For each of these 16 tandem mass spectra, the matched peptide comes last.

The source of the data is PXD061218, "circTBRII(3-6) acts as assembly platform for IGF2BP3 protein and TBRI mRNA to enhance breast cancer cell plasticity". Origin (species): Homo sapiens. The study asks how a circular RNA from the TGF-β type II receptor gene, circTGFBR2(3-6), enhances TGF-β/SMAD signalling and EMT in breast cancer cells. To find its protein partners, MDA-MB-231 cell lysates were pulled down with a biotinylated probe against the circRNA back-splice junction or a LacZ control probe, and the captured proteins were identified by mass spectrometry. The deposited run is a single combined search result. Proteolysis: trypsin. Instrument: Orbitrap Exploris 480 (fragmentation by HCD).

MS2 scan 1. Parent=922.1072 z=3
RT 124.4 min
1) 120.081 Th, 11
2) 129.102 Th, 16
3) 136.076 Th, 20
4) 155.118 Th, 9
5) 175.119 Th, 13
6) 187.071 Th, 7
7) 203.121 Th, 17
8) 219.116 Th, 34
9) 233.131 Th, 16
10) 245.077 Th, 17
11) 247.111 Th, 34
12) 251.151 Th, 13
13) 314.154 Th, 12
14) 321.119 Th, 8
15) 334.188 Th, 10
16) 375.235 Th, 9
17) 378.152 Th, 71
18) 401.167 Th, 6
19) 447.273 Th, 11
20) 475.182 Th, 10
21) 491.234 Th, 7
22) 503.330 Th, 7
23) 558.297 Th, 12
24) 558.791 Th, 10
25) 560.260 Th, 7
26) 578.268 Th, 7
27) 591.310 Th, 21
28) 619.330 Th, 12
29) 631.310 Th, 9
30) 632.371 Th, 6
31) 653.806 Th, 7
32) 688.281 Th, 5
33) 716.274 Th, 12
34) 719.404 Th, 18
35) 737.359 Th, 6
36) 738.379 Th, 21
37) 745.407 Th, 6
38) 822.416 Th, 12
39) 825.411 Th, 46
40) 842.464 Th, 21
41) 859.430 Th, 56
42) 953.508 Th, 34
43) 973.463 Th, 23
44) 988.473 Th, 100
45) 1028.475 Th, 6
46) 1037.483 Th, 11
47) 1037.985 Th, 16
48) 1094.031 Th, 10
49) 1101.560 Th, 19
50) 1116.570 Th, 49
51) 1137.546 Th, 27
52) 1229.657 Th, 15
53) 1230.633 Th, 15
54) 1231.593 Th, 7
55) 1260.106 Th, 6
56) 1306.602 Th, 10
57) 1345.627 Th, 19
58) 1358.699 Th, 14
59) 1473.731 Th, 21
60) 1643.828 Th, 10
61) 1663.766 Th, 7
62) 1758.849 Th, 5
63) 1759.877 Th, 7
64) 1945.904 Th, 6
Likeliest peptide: M[Oxidation]VMISLEGEDGLDEIYSFSESLRK (95%)
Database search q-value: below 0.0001
Species: Homo sapiens
Residues the ladder does not order: M1-V2, E7-E9, G11-L12, S17-F18, S21-K24
What each peak is: y4 (503.330); y5 (632.371); y6 (719.404); y8 (953.508); y9 (1116.570); y9^2 (558.791); y10 (1229.657); y11 (1358.699); y12 (1473.731); y12^2 (737.359); y14 (1643.828); y14^2 (822.416); y15 (1758.849); y18^2 (1037.483); y19^2 (1094.031); y20^2 (1137.546); b2 (247.111); b3 (378.152); b4 (491.234); b5 (578.268); y1-H2O (129.102); y18-H2O^2 (1028.475); b3-CH4SO (314.154); b5-H2O (560.260); a2 (219.116); int. EG (187.071); int. ED (245.077); int. DGLD (401.167); imm. F (120.081); imm. Y (136.076); y18^2 iso1 (1037.985)

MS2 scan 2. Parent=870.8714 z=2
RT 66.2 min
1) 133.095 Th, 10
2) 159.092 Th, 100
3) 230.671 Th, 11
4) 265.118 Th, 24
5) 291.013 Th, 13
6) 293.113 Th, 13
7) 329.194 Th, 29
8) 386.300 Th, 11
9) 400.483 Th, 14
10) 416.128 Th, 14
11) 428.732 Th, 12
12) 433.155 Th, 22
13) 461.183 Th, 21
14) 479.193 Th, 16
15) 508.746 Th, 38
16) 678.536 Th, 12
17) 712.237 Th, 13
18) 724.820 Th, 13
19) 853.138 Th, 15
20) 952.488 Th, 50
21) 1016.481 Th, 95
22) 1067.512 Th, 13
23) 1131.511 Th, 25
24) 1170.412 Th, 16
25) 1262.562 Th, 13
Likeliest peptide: EYWMDPEGEM[Oxidation]KPGR (90%)
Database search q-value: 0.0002
Species: Homo sapiens
Residues the ladder does not order: E1-Y2, P6-K11, P12-R14
What each peak is: y3 (329.194); y9 (1016.481); y9^2 (508.746); y10 (1131.511); y11 (1262.562); y12^2 (724.820); b2 (293.113); b3 (479.193); y9-CH4SO (952.488); y10-CH4SO (1067.512); b3-H2O (461.183); a2 (265.118); int. WMD (433.155); imm. W (159.092)

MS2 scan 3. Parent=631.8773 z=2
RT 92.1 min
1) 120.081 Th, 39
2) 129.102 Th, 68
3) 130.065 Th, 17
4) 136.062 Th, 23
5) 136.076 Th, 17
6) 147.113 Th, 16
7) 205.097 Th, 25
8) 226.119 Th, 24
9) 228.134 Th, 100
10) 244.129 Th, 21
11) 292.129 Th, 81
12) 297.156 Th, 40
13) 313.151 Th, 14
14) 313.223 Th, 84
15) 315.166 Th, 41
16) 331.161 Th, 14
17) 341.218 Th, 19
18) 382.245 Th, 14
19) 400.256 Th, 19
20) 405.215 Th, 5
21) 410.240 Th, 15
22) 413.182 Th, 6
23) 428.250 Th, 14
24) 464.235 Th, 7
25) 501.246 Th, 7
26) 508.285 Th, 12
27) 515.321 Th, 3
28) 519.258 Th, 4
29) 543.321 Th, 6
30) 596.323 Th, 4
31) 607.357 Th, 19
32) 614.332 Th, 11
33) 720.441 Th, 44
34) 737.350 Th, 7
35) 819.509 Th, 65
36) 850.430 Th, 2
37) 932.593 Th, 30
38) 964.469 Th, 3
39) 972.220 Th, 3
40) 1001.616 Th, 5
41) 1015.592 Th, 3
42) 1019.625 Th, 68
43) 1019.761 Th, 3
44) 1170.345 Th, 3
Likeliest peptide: DKSIVLVSFVR (99%)
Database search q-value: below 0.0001
Species: Homo sapiens
Residues the ladder does not order: D1-K2, S8-R11
What each peak is: y4 (508.285); y5 (607.357); y6 (720.441); y7 (819.509); y8 (932.593); y9 (1019.625); b2 (244.129); b3 (331.161); y9-H2O (1001.616); b2-H2O (226.119); b3-H2O (313.151); imm. F (120.081)

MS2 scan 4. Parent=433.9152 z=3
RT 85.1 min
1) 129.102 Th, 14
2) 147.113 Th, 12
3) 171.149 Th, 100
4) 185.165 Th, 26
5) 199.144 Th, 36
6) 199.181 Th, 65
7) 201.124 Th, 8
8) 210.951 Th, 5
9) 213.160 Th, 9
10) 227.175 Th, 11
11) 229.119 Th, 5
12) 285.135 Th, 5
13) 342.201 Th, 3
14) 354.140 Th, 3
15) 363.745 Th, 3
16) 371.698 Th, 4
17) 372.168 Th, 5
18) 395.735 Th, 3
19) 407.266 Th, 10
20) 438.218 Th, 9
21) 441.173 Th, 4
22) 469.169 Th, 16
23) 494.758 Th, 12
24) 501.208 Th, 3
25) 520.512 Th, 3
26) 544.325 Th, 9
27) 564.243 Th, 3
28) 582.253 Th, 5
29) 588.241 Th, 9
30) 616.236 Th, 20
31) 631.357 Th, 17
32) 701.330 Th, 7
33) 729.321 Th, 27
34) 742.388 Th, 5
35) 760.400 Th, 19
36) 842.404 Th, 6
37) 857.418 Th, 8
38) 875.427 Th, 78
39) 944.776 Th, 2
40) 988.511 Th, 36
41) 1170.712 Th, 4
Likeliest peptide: VVIIDESHFLK (99%)
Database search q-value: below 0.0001
Species: Homo sapiens
Residues the ladder does not order: F9-L10
What each peak is: y1 (147.113); y3 (407.266); y4 (544.325); y5 (631.357); y6 (760.400); y7 (875.427); y7^2 (438.218); y8 (988.511); y8^2 (494.758); b2 (199.144); y1-H2O (129.102); y6-H2O (742.388); y6-H2O^2 (371.698); y7-H2O (857.418); a2 (171.149); int. VI-CO (185.165); int. II-CO (199.181); int. ID-CO (201.124); int. VI (213.160); int. II (227.175); int. ID (229.119); int. HF (285.135); int. IID (342.201); int. ESH (354.140); int. SHF (372.168); int. DESH (469.169); int. ESHF (501.208)

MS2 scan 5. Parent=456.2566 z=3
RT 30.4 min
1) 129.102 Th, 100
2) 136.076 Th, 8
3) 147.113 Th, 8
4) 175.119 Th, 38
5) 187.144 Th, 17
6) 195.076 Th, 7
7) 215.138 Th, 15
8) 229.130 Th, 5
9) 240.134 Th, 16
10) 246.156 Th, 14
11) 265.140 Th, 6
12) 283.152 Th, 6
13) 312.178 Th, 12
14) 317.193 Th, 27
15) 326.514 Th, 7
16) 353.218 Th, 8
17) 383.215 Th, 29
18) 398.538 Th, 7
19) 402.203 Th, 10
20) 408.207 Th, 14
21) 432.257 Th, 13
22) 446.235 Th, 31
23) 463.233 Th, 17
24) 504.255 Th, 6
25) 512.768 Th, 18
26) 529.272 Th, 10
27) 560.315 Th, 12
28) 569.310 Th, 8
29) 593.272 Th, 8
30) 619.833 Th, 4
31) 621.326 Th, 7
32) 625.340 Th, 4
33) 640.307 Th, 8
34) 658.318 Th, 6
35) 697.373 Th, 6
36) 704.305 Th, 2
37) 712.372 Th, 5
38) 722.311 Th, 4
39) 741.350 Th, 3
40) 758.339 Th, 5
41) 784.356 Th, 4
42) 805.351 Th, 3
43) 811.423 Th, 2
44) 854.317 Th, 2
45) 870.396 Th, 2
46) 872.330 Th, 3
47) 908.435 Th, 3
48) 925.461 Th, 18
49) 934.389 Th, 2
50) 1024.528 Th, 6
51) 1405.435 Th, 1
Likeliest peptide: KTLVGGNHQSGIR (99%)
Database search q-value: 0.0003
Species: Homo sapiens
Residues the ladder does not order: S10-I12
What each peak is: y1 (175.119); y4 (432.257); y5 (560.315); y6 (697.373); y7 (811.423); y9 (925.461); y9^2 (463.233); y10 (1024.528); y10^2 (512.768); y11^2 (569.310); y12^2 (619.833); y9-NH3 (908.435); y10-NH3^2 (504.255)

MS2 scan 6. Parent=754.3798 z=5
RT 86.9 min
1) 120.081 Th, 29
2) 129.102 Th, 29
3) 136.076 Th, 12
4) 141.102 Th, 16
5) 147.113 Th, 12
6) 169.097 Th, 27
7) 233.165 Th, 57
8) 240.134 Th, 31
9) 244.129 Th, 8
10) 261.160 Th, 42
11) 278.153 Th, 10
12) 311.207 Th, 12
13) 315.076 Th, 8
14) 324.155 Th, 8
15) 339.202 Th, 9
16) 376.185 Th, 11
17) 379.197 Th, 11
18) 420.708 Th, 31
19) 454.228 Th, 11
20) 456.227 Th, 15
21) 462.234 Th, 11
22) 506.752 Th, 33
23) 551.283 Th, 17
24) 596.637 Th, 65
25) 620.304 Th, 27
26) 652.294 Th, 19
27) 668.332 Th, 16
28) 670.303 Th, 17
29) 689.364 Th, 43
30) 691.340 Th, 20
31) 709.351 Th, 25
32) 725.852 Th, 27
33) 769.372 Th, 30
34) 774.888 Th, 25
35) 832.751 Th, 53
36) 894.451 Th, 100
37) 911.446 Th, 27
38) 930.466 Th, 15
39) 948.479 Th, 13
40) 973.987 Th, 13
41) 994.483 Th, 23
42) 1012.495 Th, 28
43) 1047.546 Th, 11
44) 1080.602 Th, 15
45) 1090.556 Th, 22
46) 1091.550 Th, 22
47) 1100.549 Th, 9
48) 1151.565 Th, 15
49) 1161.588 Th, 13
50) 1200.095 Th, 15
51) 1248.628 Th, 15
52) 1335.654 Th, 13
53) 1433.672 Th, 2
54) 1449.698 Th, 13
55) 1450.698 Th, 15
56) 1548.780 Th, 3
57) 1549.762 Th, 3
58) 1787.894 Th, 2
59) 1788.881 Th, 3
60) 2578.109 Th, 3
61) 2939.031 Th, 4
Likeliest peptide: IFPPETSASVAATPPPSTASAPAAVNSSASADKPLSNMK (90%)
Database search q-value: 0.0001
Species: Homo sapiens
Residues the ladder does not order: I1-F2, P3-T13, P16-A21, P22-A24, S30-K33, P34-N37
What each peak is: y1 (147.113); y2 (278.153); y6 (689.364); y10 (1090.556); y11 (1161.588); y12 (1248.628); y13 (1335.654); y13^2 (668.332); y14 (1449.698); y15 (1548.780); y15^2 (774.888); y18 (1787.894); y18^2 (894.451); y18^3 (596.637); y24^2 (1151.565); y25^2 (1200.095); y26^3 (832.751); b2 (261.160); y1-H2O (129.102); a2 (233.165); int. AP-CO (141.102); int. AP (169.097); int. APA (240.134); int. DK (244.129); int. PPE (324.155); int. PAAV (339.202); int. PPPS (379.197); int. PPSTA (454.228); int. PPPSTA (551.283); imm. F (120.081); y10 iso1 (1091.550); y14 iso1 (1450.698)

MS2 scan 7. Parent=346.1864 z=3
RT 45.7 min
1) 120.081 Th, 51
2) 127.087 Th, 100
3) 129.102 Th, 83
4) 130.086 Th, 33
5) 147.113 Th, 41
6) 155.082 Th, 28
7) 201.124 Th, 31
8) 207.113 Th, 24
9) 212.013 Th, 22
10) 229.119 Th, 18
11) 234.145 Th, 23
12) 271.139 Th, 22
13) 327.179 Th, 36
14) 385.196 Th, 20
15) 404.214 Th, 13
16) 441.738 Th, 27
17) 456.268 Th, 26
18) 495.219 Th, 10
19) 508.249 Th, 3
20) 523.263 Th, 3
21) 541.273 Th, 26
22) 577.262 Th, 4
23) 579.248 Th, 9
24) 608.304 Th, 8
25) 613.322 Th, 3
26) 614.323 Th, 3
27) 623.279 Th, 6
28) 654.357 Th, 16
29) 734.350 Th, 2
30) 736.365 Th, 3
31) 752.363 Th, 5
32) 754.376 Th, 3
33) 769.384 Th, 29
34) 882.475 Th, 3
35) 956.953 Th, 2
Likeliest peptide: GPLDLHEQK (99%)
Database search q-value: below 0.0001
Species: Homo sapiens
Residues the ladder does not order: E7-Q8
What each peak is: y1 (147.113); y3 (404.214); y4 (541.273); y4^2 (271.139); y5 (654.357); y6 (769.384); y6^2 (385.196); y7 (882.475); y7^2 (441.738); y8^3 (327.179); b2 (155.082); y1-H2O (129.102); y1-NH3 (130.086); y4-H2O (523.263); y6-NH3 (752.363); a2 (127.087); int. LD-CO (201.124); int. LD (229.119); int. DLHE (495.219); int. LHEQ (508.249)

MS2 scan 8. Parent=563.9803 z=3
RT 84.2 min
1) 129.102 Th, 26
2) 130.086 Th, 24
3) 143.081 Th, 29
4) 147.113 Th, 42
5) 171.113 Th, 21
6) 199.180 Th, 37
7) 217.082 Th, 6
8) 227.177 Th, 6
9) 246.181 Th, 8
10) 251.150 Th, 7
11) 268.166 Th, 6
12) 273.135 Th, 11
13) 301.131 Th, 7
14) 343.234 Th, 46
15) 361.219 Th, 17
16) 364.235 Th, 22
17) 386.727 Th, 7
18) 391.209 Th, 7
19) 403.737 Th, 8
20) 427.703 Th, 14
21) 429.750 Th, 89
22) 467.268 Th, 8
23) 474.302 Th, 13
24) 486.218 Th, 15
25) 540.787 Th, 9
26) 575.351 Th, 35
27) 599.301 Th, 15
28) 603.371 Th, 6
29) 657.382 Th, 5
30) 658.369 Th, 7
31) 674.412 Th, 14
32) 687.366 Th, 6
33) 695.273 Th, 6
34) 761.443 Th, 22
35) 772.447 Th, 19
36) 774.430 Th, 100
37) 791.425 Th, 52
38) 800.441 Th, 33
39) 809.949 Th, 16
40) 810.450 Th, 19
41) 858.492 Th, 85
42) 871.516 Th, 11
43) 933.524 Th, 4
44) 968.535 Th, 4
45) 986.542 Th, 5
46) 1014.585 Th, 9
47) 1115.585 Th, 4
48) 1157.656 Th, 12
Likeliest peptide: AASFRPGLVSETLSVR (99%)
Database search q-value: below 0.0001
Species: Homo sapiens
Residues the ladder does not order: S3-F4, P6-L8, S14-R16
What each peak is: y3 (361.219); y4 (474.302); y5 (575.351); y7 (791.425); y11 (1157.656); y12^2 (657.382); y14^2 (774.430); y15^2 (809.949); b2 (143.081); b8 (800.441); b10 (986.542); b11 (1115.585); b10-H2O (968.535); a8 (772.447); int. PGL (268.166); int. SFR (391.209); y15^2 iso1 (810.450)

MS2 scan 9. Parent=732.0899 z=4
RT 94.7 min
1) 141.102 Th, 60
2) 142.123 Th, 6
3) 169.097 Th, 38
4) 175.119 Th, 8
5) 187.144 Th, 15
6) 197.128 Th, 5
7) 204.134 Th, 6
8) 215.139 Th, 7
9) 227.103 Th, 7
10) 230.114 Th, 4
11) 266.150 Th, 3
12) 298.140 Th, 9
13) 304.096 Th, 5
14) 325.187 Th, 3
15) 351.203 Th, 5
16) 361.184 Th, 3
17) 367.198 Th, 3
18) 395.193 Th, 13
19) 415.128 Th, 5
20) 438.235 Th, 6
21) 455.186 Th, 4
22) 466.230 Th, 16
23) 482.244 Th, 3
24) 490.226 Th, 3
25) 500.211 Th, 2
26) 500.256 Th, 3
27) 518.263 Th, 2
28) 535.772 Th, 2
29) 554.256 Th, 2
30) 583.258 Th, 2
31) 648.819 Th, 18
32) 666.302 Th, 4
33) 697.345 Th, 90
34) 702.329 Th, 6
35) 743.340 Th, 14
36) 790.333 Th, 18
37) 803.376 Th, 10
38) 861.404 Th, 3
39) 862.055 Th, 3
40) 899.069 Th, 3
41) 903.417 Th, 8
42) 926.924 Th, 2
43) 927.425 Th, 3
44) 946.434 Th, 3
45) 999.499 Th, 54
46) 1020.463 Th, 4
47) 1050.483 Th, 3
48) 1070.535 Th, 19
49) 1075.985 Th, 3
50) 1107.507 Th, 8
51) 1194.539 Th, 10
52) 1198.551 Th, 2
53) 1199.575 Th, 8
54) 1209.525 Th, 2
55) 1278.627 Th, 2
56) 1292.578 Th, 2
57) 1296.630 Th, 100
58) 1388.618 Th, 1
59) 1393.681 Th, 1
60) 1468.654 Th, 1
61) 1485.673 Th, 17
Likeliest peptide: LTQGMDIQWMHVPGHSGFIGNEEADR (99%)
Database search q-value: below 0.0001
Species: Homo sapiens
Residues the ladder does not order: L1-T2, Q3-W9, H11-V12, G20-E22, A24-D25
What each peak is: y1 (175.119); y3 (361.184); y4 (490.226); y7 (790.333); y8 (903.417); y9 (1050.483); y10 (1107.507); y10^2 (554.256); y11 (1194.539); y12^2 (666.302); y13 (1388.618); y14 (1485.673); y14^2 (743.340); y16^2 (861.404); y17^2 (926.924); b2 (215.139); y14-NH3 (1468.654); b2-H2O (197.128); b3-H2O (325.187); a2 (187.144); y17^2 iso1 (927.425)

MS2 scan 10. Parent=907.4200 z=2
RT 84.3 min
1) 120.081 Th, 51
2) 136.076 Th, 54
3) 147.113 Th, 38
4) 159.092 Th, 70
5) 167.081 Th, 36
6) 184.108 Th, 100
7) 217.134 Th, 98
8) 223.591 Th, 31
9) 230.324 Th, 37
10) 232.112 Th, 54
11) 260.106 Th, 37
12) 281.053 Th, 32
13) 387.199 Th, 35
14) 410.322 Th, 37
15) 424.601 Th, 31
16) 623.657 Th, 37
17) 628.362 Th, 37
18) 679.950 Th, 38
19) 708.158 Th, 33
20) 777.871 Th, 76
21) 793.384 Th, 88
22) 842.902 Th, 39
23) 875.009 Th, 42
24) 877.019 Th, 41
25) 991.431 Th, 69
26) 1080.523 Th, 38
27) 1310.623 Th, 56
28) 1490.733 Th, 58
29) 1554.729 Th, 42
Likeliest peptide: QMPFTEM[Oxidation]SEENITIK (90%)
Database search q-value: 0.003
Species: Homo sapiens
Residues the ladder does not order: Q1-M2, P3-F4, T5-E6, M7-I14
What each peak is: y1 (147.113); y9 (1080.523); y11 (1310.623); y13 (1554.729); y13^2 (777.871); b2 (260.106); y13-CH4SO (1490.733); a2 (232.112); imm. F (120.081)

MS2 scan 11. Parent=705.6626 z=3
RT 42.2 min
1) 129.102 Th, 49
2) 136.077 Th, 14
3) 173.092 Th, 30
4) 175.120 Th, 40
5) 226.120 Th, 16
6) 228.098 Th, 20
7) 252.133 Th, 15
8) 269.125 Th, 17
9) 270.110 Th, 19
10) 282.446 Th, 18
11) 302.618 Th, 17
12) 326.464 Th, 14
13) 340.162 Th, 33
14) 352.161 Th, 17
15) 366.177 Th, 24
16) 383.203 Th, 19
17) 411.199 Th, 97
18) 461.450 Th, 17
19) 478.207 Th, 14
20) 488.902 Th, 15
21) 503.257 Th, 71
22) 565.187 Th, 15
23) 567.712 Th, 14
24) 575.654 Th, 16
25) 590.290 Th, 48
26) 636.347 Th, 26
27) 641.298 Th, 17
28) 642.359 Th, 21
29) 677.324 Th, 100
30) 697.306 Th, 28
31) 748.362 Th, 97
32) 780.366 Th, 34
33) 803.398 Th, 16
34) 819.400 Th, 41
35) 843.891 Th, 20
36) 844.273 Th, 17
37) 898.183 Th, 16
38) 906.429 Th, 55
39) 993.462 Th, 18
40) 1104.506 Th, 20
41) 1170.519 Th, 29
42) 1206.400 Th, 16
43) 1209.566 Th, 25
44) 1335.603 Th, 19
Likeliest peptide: GGPGAAPGGASPASSSSAASSPSSGR (90%)
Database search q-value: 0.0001
Species: Homo sapiens
Residues the ladder does not order: G1-G4, P7-S11, P12-S15, P22-G25
What each peak is: y1 (175.120); y5 (503.257); y5^2 (252.133); y6 (590.290); y7 (677.324); y8 (748.362); y9 (819.400); y10 (906.429); y11 (993.462); b4 (269.125); b5 (340.162); b6 (411.199); b11 (780.366); y20-H2O^2 (843.891); b15-H2O (1104.506); a6 (383.203); int. PGA (226.120)

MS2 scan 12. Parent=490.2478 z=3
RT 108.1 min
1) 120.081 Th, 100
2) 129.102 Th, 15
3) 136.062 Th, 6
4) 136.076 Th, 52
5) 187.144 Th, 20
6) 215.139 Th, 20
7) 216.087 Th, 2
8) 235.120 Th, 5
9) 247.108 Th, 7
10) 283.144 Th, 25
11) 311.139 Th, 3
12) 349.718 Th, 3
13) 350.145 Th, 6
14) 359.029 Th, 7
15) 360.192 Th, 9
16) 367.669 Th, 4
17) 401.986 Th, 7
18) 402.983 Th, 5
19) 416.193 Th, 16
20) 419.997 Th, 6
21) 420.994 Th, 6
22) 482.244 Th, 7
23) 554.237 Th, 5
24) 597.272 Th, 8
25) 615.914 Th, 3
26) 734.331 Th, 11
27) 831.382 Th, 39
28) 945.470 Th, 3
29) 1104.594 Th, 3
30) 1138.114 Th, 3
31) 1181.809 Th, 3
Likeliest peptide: FYTLIPHDFGMK (90%)
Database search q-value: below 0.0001
Species: Homo sapiens
Residues the ladder does not order: F1-Y2, T3-I5, F9-K12
What each peak is: y4 (482.244); y5 (597.272); y6 (734.331); y6^2 (367.669); y7 (831.382); y7^2 (416.193); b2 (311.139); y1-H2O (129.102); a2 (283.144); int. TL-CO (187.144); int. TL (215.139); int. PH (235.120); int. PHD (350.145); int. PHDFG (554.237); imm. F (120.081); imm. Y (136.076)

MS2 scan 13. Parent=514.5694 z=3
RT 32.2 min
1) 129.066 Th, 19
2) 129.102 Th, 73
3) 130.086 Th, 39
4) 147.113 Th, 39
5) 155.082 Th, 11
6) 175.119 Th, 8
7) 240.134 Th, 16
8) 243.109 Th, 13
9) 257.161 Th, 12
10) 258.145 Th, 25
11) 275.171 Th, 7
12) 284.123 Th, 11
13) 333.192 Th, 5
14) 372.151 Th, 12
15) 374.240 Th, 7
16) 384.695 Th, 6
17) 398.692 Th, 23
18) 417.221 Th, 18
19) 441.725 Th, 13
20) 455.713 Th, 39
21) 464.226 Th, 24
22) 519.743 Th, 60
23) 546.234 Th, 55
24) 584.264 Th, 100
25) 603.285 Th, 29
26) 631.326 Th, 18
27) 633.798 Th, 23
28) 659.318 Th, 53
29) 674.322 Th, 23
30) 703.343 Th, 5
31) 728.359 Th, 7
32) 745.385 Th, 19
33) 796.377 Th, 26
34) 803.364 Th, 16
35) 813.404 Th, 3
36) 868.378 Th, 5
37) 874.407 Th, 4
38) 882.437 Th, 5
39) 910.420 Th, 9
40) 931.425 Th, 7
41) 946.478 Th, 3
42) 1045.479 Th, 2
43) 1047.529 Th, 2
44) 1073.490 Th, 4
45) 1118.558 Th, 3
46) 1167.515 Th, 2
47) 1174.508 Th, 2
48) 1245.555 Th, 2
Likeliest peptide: AGAPADQGAEAADNQR (90%)
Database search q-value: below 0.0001
Species: Homo sapiens
Residues the ladder does not order: A1-G2, A3-P4, D6-Q7, A12-D13, N14-Q15
What each peak is: y1 (175.119); y3 (417.221); y5 (603.285); y6 (674.322); y7 (803.364); y8 (874.407); y9 (931.425); y11 (1174.508); y12 (1245.555); b2 (129.066); b10 (868.378)

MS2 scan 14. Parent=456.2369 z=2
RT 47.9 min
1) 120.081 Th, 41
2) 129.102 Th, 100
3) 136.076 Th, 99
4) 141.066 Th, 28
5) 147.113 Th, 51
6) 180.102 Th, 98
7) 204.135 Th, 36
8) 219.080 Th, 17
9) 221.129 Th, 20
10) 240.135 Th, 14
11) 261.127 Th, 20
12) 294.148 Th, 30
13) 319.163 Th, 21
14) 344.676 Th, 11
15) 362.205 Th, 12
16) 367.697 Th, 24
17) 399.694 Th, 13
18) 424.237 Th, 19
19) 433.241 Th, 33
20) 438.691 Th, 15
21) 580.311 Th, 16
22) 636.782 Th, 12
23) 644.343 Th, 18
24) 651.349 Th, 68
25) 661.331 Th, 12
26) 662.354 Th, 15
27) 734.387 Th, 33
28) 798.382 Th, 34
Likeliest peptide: IM[Oxidation]AFAGTGK (99%)
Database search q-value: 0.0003
Species: Homo sapiens
Residues the ladder does not order: G6-T7
What each peak is: y1 (147.113); y2 (204.135); y4 (362.205); y5 (433.241); y6 (580.311); y7 (651.349); y8 (798.382); y8^2 (399.694); b2 (261.127); y1-H2O (129.102); y8-CH4SO (734.387); y8-CH4SO^2 (367.697); b7-CH4SO (644.343); parent-CH4SO^2 (424.237); imm. F (120.081)

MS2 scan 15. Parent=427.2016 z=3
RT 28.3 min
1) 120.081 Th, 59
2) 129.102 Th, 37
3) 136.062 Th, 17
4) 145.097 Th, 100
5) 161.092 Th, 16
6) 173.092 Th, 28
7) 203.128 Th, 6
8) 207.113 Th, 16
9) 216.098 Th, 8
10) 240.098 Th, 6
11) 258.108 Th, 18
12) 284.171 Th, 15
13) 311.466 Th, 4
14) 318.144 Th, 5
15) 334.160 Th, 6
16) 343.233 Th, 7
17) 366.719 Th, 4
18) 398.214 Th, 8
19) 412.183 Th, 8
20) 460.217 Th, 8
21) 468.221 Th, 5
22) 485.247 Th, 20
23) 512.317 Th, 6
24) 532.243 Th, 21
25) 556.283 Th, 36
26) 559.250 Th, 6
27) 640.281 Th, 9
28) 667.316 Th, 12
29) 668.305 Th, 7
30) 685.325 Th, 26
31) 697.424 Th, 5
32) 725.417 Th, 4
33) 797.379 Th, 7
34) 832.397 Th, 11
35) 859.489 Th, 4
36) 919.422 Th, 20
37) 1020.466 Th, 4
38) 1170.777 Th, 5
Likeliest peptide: TASTSFEASNHK (99%)
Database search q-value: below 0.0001
Species: Homo sapiens
Residues the ladder does not order: T1-A2, H11-K12
What each peak is: y2 (284.171); y3 (398.214); y4 (485.247); y5 (556.283); y6 (685.325); y7 (832.397); y8 (919.422); y8^2 (460.217); y9 (1020.466); b2 (173.092); y1-H2O (129.102); y4-NH3 (468.221); y6-H2O (667.316); y6-NH3 (668.305); y6-H2O^2 (334.160); a2 (145.097); imm. F (120.081)

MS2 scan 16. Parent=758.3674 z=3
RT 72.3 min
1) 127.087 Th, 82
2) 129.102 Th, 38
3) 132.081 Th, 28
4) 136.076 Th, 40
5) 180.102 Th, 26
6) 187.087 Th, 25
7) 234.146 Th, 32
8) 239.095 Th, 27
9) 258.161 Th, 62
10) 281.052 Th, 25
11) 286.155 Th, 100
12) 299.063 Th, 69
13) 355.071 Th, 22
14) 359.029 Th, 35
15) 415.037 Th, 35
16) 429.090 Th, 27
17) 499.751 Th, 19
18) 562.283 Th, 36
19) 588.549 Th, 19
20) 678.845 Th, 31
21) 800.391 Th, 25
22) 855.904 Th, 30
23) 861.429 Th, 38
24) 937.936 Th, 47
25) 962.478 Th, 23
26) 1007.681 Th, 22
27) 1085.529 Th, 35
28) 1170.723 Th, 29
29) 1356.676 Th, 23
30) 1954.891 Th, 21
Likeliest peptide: VWIM[Oxidation]QNETGISHDAIAQESK (90%)
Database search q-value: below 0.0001
Species: Homo sapiens
Residues the ladder does not order: V1-W2, M4-Q5, N6-E7, T8-I10, D13-I15, A16-E18, S19-K20
What each peak is: y2 (234.146); y5 (562.283); y8 (861.429); y9^2 (499.751); y10 (1085.529); y13 (1356.676); y13^2 (678.845); y15^2 (800.391); y17^2 (937.936); b2 (286.155); y1-H2O (129.102); y16-NH3^2 (855.904); a2 (258.161)